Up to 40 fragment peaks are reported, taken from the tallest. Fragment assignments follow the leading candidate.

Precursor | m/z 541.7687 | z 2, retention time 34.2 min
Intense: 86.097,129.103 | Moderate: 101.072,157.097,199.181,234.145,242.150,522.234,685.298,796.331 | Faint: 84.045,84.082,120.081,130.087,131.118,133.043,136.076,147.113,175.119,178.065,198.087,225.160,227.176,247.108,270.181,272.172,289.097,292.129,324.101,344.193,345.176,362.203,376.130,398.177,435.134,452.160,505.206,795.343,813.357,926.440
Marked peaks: 147.113 y(1), 234.145 y(2), 362.203 y(3), 522.234 y(4), 685.298 y(5), 813.357 y(6), 926.440 y(7), 157.097 b(1), 270.181 b(2), 130.087 y(1)-NH3, 344.193 y(3)-H2O, 345.176 y(3)-NH3, 505.206 y(4)-NH3, 795.343 y(6)-H2O, 796.331 y(6)-NH3, 398.177 y(6)-H2O(2+), 129.103 a(1), 242.150 internal IQ, 289.097 internal C[+57.0215]Q, 292.129 internal QY, 324.101 internal YC[+57.0215], 376.130 internal C[+57.0215]QS, 452.160 internal QYC[+57.0215], 84.045 immonium Q-NH3, 84.082 immonium K-NH3, 86.097 immonium L/I, 101.072 immonium Q, 133.043 immonium C(cam), 136.076 immonium Y
ID: [+43.0058]-LIQYC[+57.0215]QSK [confident, 99%]
Elemental formula: C46H75N13O15S | Matched intensity: 85% | Bonds covered: 7 of 7 | Taxon: Homo sapiens | Measured neutral mass: 1081.523 Da | Order not shown by the fragments: none

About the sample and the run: Origin (species): Homo sapiens. Sample details: material: lung tissue; clinical group: lung squamous cell carcinoma tumor; method: label-free LC-MS/MS, Q Exactive, basic reversed-phase fractionation; fraction: bRPLC fraction 01. Digestion of the proteins employed trypsin. Fragmentation | HCD.